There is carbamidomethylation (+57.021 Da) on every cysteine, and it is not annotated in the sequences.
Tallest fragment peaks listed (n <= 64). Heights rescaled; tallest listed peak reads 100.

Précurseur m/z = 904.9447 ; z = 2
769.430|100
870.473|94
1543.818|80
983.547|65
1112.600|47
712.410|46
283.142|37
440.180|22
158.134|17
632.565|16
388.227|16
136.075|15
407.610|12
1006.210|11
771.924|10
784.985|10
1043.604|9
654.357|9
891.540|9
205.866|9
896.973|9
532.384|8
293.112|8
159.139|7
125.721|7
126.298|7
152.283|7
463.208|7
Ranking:
  FYEAGEELTGPGAVAAAR (prob. 0.90)
Calculated mass: 1807.8741 Da | Protein: Probable fibrosin-1 (FBRS, Q9HAH7) | Location: 377-394 | Protein's organism: Homo sapiens | Precursor neutral mass: 1807.875 Da
Peak labels: 769.430 = y9; 870.473 = y10; 983.547 = y11; 1112.600 = y12; 712.410 = y8; 283.142 = a2; 440.180 = b3; 388.227 = y4; 136.075 = imm Y; 293.112 = int(YE)

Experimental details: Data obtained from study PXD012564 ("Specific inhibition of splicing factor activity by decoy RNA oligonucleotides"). The sample material stems from Homo sapiens. Conditions of this sample: strain: HEK293; material: nuclear extract; extract: biotinylated RNA oligonucleotide pull-down. Digestion was done with trypsin. Which instrument? Q Exactive. Peaks come from MaxQuant's processed lists, in which most multiply charged fragments are given as 1+.